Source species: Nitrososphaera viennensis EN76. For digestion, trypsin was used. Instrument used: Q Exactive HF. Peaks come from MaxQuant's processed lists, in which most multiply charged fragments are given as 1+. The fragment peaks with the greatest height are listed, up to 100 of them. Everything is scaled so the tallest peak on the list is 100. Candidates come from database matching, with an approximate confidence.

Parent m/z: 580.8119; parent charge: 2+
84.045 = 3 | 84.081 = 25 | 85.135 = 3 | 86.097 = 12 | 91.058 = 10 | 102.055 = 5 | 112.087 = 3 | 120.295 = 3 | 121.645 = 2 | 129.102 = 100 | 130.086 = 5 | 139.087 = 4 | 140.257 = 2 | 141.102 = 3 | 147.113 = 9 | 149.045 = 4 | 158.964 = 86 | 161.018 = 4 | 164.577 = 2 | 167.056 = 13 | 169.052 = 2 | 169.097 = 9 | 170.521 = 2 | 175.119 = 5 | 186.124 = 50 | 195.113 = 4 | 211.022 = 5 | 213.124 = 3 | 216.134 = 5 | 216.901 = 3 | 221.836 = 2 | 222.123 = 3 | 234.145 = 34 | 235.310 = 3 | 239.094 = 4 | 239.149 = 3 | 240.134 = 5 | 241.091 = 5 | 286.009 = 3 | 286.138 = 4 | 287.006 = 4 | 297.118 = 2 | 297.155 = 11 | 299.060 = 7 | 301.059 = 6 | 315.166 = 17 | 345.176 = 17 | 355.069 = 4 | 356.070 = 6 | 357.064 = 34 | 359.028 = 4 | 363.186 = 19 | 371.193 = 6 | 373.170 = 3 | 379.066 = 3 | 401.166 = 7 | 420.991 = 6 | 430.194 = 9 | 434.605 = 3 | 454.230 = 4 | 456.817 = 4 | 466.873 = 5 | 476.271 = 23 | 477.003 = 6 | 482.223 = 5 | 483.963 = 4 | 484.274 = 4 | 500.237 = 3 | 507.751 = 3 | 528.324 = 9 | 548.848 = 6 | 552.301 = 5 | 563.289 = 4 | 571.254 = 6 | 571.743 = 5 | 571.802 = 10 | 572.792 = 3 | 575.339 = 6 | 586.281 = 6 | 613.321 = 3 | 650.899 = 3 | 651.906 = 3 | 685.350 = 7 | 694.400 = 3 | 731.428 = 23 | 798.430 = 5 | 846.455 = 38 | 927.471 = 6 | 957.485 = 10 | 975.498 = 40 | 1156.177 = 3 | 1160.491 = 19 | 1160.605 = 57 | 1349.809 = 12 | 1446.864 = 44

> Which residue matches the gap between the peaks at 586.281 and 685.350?
Measured gap 99.069 versus residue mass 99.068: a match to valine (V).

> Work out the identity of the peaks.
147.113 y1; 234.145 y2; 363.186 y3; 476.271 y4; 575.339 y5; 731.428 y7; 846.455 y8; 975.498 y9; 552.301 y10++; 186.124 b2; 315.166 b3; 430.194 b4; 586.281 b6; 685.350 b7; 798.430 b8; 927.471 b9; 129.102 y1-H2O; 130.086 y1-NH3; 216.134 y2-H2O; 345.176 y3-H2O; 957.485 y9-H2O; 169.097 b2-NH3; 297.155 b3-H2O; 571.802 p-H2O++; 371.193 int(N(deam)GVV); 373.170 int(KEN(deam)); 401.166 int(EN(deam)GV); 84.045 E-H2O immonium; 84.081 K-NH3 immonium; 86.097 L/I immonium; 102.055 E immonium

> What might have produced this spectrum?
1) GKEN(deam)GVVIESK, confident

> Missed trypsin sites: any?
1; cleavage was missed after K2.